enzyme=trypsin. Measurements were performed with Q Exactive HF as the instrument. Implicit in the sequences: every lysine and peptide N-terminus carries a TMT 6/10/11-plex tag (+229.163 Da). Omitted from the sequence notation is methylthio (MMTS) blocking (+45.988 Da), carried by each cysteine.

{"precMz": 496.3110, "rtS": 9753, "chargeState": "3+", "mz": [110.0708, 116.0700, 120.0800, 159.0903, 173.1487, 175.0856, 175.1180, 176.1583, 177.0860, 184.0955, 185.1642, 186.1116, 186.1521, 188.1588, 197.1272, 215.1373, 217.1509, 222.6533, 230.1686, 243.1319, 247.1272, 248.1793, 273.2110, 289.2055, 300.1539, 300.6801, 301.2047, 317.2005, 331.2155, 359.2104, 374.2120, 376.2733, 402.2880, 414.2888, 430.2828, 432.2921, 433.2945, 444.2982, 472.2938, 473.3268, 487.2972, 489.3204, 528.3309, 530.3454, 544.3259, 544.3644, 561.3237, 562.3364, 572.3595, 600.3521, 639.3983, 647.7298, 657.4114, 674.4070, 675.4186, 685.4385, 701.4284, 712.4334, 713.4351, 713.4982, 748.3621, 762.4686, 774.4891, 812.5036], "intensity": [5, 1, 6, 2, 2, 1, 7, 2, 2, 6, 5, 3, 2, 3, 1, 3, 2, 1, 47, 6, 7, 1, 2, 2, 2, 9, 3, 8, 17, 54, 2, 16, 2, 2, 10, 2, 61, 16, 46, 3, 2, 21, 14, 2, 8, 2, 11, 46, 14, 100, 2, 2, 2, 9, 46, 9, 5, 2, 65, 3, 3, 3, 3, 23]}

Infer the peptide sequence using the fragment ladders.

With a charge of 3+, the precursor at m/z 496.3110 amounts to 1485.911 Da as a neutral molecule.

y fragments, read from the C-terminus, starting with one water and one proton (19.018):
y1 376.2733: +357.2555 = K(+229.16)
y2 433.2945: +57.0212 = G
y3 562.3364: +129.0419 = E
y4 675.4186: +113.0822 = L/I
y5 774.4891: +99.0705 = V
From the final y ion to the whole peptide (MH+): 712.43 = a gap of unknown composition

b series (read from the N-terminus; start 1.007, a proton):
b1 359.2104: +358.2031 = E with the terminal +229.16
b2 472.2938: +113.0834 = L/I
b3 600.3521: +128.0583 = Q
b4 713.4351: +113.0830 = L/I
b5 812.5036: +99.0685 = V

EIQIVLEGK is the matched peptide, and its calculated mass is 1485.917 Da. The ladders do not distinguish L from I.

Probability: 0.99
Peak assignments: 215.14 (LE-CO internal); 217.15 (y2++); 230.17 (cleaved tag); 243.13 (LE internal); 300.15 (LEG internal); 331.22 (a1); 359.21 (b1); 376.27 (y1); 433.29 (y2); 444.30 (a2); 472.29 (b2); 544.33 (y3-H2O); 562.34 (y3); 572.36 (a3); 600.35 (b3); 657.41 (y4-H2O); 675.42 (y4); 685.44 (a4); 713.44 (b4); 774.49 (y5); 812.50 (b5)